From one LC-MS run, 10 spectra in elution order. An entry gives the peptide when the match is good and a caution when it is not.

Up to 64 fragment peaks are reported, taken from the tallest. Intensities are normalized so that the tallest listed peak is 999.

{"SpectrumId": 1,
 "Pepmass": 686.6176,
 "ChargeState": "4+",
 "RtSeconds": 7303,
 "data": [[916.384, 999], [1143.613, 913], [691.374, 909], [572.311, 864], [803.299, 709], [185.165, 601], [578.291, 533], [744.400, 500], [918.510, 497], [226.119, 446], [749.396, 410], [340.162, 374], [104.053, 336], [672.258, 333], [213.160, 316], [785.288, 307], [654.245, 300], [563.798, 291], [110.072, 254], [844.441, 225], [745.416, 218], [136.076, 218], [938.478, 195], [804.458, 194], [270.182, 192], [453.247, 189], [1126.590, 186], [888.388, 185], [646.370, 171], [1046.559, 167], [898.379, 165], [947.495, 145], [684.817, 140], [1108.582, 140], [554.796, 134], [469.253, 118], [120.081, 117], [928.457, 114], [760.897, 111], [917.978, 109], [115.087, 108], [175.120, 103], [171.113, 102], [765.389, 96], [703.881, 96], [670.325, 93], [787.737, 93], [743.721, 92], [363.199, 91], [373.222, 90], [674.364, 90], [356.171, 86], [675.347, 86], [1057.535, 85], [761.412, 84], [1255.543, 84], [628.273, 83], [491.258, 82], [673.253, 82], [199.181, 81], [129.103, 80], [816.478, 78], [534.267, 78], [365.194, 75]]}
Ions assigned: 175.12 [y1+] | 534.27 [y6+] | 744.40 [y8+] | 938.48 [y10+] | 1108.58 [y12+] | 554.80 [y12++] | 703.88 [y16++] | 760.90 [y17++] | 917.98 [y20++] | 749.40 [y23+++] | 787.74 [y24+++] | 844.44 [y26+++] | 213.16 [b2+] | 270.18 [b3+] | 185.17 [a2+] | 365.19 [int AVGH] | 110.07 [immonium H]
First choice: VLGLDPEK(+57.02)TNVNGGAIAVGHPLGASGSR (confidence 35%)

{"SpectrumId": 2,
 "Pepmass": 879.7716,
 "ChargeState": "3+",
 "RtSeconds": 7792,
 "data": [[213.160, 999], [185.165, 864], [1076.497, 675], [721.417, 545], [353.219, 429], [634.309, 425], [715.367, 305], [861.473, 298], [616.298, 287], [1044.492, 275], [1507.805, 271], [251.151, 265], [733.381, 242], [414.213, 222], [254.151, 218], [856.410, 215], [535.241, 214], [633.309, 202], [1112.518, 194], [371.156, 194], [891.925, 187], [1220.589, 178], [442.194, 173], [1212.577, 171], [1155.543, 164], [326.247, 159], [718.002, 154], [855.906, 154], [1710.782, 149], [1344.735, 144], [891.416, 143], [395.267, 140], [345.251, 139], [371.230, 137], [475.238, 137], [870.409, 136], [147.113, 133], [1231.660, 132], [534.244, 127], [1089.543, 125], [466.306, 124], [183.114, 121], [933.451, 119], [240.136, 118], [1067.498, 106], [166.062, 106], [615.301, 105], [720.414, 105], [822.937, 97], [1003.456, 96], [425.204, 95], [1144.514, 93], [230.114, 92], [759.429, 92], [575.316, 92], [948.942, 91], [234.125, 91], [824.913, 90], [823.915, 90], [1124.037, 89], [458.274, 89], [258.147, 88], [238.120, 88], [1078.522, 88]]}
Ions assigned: 147.11 [y1+] | 425.20 [y3+] | 933.45 [y7+] | 1089.54 [y9+] | 1220.59 [y10+] | 1710.78 [y14+] | 855.91 [y14++] | 891.42 [y15++] | 948.94 [y16++] | 1076.50 [y19++] | 1155.54 [y21++] | 213.16 [b2+] | 326.25 [b3+] | 1067.50 [y19-H2O++] | 395.27 [b4-H2O+] | 466.31 [b5-H2O+] | 721.42 [b8-H2O+] | 185.17 [a2+] | 371.16 [int PSAD] | 442.19 [int PSADA] | 856.41 [y14++ iso1] | 891.93 [y15++ iso1]
First choice: VIISAPSADAPM(+15.99)FVMGVNHEKYDK picked at isotope +2 (confidence 80%); else VIISAPSADAPMFVM(+15.99)GVNHEKYDK picked at isotope +2 (confidence 10%)
Same sequence; the site is what is uncertain.
Source protein: Glyceraldehyde-3-phosphate dehydrogenase (GAPDH, P00356)
Residues: 117-140

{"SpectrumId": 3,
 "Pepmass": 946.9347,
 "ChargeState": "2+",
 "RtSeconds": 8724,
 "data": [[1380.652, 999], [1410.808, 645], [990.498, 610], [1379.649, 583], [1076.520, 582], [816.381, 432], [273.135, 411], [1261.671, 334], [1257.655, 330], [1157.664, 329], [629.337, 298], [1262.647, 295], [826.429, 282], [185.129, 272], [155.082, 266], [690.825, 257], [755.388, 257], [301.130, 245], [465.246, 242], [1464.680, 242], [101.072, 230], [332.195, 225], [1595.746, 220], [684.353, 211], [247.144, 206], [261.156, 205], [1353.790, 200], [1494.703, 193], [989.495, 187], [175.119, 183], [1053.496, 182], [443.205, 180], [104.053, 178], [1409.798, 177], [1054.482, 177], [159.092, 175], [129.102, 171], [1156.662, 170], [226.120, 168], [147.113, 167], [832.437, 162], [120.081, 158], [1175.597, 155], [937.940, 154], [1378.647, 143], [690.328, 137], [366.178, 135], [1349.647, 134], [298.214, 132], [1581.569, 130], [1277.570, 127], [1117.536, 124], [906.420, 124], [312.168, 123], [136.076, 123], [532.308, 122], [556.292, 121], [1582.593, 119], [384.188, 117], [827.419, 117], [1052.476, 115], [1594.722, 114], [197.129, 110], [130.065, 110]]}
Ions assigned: 312.17 [y2+] | 443.21 [y3+] | 556.29 [y4+] | 684.35 [y6+] | 755.39 [y7+] | 826.43 [y8+] | 989.50 [y9+] | 1076.52 [y10+] | 1175.60 [y11+] | 1349.65 [y13+] | 1464.68 [y14+] | 301.13 [b2+] | 273.14 [a2+] | 937.94 [p-H2O++] | 101.07 [immonium Q] | 104.05 [immonium M] | 136.08 [immonium Y] | 159.09 [immonium W]
First choice: NWQDSSVSYAAGALMVH(+57.02) (confidence 70%)

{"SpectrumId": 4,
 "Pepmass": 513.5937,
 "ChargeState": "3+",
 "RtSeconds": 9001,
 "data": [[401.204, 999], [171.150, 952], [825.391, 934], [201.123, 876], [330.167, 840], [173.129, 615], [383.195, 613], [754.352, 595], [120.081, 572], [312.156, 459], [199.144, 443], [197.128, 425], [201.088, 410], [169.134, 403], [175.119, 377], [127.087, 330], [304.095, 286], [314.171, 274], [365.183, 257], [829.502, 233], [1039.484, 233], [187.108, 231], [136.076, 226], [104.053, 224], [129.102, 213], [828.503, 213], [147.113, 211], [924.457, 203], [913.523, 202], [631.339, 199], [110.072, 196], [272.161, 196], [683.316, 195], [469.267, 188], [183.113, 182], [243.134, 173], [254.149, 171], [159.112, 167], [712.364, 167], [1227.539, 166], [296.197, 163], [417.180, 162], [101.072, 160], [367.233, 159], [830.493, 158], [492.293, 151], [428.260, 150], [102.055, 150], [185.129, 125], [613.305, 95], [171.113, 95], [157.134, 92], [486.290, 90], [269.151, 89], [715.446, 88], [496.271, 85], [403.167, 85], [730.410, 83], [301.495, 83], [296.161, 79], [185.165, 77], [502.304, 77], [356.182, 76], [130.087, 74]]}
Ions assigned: 175.12 [y1+] | 683.32 [y5+] | 754.35 [y6+] | 825.39 [y7+] | 924.46 [y8+] | 1039.48 [y9+] | 1227.54 [y11+] | 199.14 [b2+] | 171.15 [a2+] | 304.10 [int GMD] | 403.17 [int GMDV] | 417.18 [int IGMD] | 102.06 [immonium E] | 104.05 [immonium M] | 120.08 [immonium F] | 136.08 [immonium Y]
First choice: VVIGMDVAAS(-18.01)EFYR (confidence 55%); else VVIGMDVAASE(-18.01)FYR (confidence 35%)
Same sequence; the site is what is uncertain.

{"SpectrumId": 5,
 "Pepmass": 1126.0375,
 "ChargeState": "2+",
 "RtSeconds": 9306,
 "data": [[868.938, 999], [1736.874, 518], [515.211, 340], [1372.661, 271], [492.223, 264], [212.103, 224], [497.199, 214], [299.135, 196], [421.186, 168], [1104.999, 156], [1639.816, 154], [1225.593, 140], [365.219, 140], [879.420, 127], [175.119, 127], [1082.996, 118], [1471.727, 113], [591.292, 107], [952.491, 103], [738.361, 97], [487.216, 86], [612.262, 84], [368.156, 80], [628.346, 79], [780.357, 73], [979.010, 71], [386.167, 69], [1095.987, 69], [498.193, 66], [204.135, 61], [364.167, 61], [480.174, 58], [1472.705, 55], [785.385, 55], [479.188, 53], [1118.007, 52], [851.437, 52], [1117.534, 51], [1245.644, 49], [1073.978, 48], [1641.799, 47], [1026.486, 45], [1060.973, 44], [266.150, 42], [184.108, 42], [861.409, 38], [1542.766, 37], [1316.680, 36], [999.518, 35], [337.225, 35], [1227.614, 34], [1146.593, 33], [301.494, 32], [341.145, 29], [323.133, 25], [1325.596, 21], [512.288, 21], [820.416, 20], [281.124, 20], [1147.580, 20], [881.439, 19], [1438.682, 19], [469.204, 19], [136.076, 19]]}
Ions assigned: 204.14 [y2+] | 364.17 [y3+] | 421.19 [y4+] | 492.22 [y5+] | 591.29 [y6+] | 738.36 [y7+] | 851.44 [y8+] | 952.49 [y9+] | 1225.59 [y12+] | 1372.66 [y13+] | 1471.73 [y14+] | 1542.77 [y15+] | 1639.82 [y16+] | 820.42 [y16++] | 1736.87 [y17+] | 868.94 [y17++] | 212.10 [b2+] | 299.14 [b3+] | 386.17 [b4+] | 515.21 [b5+] | 612.26 [b6+] | 780.36 [b8+] | 879.42 [b9+] | 1026.49 [b10+] | 281.12 [b3-H2O+] | 368.16 [b4-H2O+] | 497.20 [b5-H2O+] | 861.41 [b9-H2O+] | 184.11 [a2+] | 487.22 [a5+] | 1117.53 [p-NH3++] | 266.15 [int PPA] | 365.22 [int PPAV] | 512.29 [int PPAVF]
First choice: PNSSEPPAVFTGDTLFVAGC(+57.02)GK (confidence 99%)
Formula: C99H151N25O33S
Error: -1.0 ppm
Backbone bonds with an ion: 17 of 21
Source protein: Hydroxyacylglutathione hydrolase, mitochondrial (HAGH, Q5ZI23)
Residues: 172-193

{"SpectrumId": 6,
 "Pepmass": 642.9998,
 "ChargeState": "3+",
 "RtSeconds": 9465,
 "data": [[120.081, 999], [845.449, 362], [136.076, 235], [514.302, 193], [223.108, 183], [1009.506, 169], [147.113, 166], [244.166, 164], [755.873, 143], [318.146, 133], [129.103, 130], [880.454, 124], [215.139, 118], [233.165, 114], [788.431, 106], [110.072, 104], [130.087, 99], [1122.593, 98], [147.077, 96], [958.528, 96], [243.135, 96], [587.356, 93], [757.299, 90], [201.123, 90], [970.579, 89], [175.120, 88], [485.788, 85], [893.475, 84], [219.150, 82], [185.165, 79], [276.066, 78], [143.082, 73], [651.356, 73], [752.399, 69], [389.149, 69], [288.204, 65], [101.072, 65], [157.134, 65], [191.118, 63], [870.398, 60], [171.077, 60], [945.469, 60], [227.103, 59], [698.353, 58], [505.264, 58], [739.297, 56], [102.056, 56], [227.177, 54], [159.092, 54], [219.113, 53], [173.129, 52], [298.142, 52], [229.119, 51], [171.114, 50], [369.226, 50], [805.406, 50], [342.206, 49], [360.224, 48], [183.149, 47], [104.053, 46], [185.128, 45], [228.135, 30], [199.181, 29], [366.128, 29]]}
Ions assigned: 147.11 [y1+] | 360.22 [y4+] | 587.36 [y7+] | 788.43 [y10+] | 845.45 [y11+] | 958.53 [y12+] | 366.13 [b3+] | 757.30 [b6+] | 870.40 [b7+] | 129.10 [y1-H2O+] | 130.09 [y1-NH3+] | 201.12 [y2-NH3+] | 739.30 [b6-H2O+] | 223.11 [a2+] | 228.14 [int IGG] | 342.21 [int DLI] | 505.26 [int YDLI] | 136.08 [immonium Y]
First choice: SYDYDLIVIGGGSGGLAAAK (confidence 90%)
Formula: C86H135N21O29
Error: +2.1 ppm
Backbone bonds with an ion: 9 of 19
Source protein: Thioredoxin reductase 1, cytoplasmic (TXNRD1, A0A8V0Y695)
Residues: 43-62

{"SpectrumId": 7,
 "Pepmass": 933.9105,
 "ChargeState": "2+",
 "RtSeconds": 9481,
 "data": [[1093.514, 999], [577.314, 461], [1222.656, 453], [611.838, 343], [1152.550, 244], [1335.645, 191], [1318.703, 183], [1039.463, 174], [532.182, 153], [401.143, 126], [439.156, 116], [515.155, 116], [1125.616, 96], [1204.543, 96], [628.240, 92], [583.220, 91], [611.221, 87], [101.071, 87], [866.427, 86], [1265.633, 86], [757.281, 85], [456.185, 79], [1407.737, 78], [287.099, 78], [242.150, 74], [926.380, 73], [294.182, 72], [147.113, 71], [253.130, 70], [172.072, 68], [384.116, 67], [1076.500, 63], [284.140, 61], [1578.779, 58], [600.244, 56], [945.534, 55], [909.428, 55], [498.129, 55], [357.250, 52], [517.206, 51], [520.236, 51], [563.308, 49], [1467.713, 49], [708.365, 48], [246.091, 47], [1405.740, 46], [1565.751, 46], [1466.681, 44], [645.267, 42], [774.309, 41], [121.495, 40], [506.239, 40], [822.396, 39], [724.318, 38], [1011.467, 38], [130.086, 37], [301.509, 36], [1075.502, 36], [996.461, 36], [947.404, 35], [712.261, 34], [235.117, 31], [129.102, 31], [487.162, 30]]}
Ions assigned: 147.11 [y1+] | 294.18 [y2+] | 577.31 [y4+] | 822.40 [y6+] | 909.43 [y7+] | 996.46 [y8+] | 1093.51 [y9+] | 1335.65 [y11+] | 1466.68 [y12+] | 172.07 [b2+] | 287.10 [b3+] | 401.14 [b4+] | 532.18 [b5+] | 645.27 [b6+] | 774.31 [b7+] | 129.10 [y1-H2O+] | 130.09 [y1-NH3+] | 1075.50 [y9-H2O+] | 1204.54 [y10-H2O+] | 384.12 [b4-NH3+] | 515.16 [b5-NH3+] | 628.24 [b6-NH3+] | 757.28 [b7-NH3+] | 246.09 [int NM] | 284.14 [int PW] | 517.21 [int PSSNM]
First choice: NGDNMLEPSSNMPWFK (confidence 99%)
Formula: C81H119N21O26S2
Error: -0.6 ppm
Backbone bonds with an ion: 12 of 15

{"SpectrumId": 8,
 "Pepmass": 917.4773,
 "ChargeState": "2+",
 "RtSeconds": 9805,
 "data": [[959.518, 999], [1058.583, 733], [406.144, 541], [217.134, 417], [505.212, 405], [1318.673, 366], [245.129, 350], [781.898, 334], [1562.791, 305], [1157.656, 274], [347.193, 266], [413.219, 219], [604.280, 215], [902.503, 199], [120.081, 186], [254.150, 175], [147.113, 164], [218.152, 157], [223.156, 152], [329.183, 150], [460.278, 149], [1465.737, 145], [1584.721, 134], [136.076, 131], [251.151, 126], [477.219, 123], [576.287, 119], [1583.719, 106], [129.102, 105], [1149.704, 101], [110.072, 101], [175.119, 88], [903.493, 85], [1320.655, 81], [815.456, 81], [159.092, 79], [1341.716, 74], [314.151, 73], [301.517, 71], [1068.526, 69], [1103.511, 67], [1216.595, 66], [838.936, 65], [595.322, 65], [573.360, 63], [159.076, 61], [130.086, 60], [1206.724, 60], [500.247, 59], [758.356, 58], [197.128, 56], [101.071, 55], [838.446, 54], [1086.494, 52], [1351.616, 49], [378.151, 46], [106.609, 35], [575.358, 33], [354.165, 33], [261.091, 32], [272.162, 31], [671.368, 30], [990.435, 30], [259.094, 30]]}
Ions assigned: none made
First choice: no confident match

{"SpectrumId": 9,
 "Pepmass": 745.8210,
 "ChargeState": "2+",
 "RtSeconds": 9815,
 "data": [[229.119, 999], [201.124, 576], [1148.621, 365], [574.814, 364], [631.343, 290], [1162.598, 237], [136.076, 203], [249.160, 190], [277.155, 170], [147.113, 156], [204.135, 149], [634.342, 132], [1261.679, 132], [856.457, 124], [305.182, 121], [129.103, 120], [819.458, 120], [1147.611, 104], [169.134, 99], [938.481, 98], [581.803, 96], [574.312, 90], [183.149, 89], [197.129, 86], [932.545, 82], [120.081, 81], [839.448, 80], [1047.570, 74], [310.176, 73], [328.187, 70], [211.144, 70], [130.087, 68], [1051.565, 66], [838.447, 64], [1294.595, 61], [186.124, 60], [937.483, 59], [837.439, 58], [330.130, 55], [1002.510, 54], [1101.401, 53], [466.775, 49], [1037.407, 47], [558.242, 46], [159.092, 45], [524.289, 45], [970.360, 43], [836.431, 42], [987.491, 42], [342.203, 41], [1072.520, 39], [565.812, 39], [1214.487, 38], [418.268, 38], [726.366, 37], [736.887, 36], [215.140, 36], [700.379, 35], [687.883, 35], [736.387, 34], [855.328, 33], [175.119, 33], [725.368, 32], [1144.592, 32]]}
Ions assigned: 147.11 [y1+] | 855.33 [y6+] | 970.36 [y7+] | 1101.40 [y8+] | 1214.49 [y9+] | 277.16 [b2+] | 129.10 [y1-H2O+] | 130.09 [y1-NH3+] | 1037.41 [y8-CH4SO+] | 249.16 [a2+] | 136.08 [immonium Y] | 159.09 [immonium W]
First choice: LYIMDWM(+15.99)DEMK (confidence 55%); else LYIMDWMDEM(+15.99)K (confidence 25%)
Same sequence; the site is what is uncertain.

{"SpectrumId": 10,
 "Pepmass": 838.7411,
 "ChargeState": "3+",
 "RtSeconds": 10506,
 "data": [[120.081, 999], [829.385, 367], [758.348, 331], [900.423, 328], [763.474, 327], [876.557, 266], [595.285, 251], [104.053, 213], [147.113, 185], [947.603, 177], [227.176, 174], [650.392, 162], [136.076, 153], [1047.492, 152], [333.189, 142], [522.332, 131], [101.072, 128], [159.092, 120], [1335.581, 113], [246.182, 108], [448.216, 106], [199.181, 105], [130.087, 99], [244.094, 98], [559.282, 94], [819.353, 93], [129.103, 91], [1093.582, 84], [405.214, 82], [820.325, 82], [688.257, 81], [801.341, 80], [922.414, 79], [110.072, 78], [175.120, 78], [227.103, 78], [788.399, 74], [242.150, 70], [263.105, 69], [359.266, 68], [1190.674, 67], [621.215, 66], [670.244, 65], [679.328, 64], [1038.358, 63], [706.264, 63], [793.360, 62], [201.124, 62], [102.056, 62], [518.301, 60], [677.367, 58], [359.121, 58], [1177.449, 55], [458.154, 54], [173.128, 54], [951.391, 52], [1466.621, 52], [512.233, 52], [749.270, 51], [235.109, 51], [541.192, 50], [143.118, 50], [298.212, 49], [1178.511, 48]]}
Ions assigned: 147.11 [y1+] | 246.18 [y2+] | 359.27 [y3+] | 522.33 [y4+] | 650.39 [y5+] | 763.47 [y6+] | 876.56 [y7+] | 947.60 [y8+] | 1190.67 [y10+] | 458.15 [b5+] | 706.26 [b7+] | 819.35 [b8+] | 129.10 [y1-H2O+] | 130.09 [y1-NH3+] | 541.19 [b6-H2O+] | 688.26 [b7-H2O+] | 801.34 [b8-H2O+] | 199.18 [int LL-CO] | 227.18 [int LL] | 235.11 [int DF-CO] | 242.15 [int LQ] | 244.09 [int DQ] | 263.11 [int DF] | 298.21 [int ALL] | 359.12 [int GGED] | 405.21 [int LQY] | 518.30 [int LLQY] | 101.07 [immonium Q] | 102.06 [immonium E] | 120.08 [immonium F] | 136.08 [immonium Y]
First choice: STN(-17.03)GDTFLGGEDFDQALLQYIVK (confidence 70%)

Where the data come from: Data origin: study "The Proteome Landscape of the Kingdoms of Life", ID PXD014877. Conditions of this sample: organism: Gallus gallus; fraction: high-pH fraction 7. Cleaved with trypsin. Fragmentation: HCD; instrument: Q Exactive.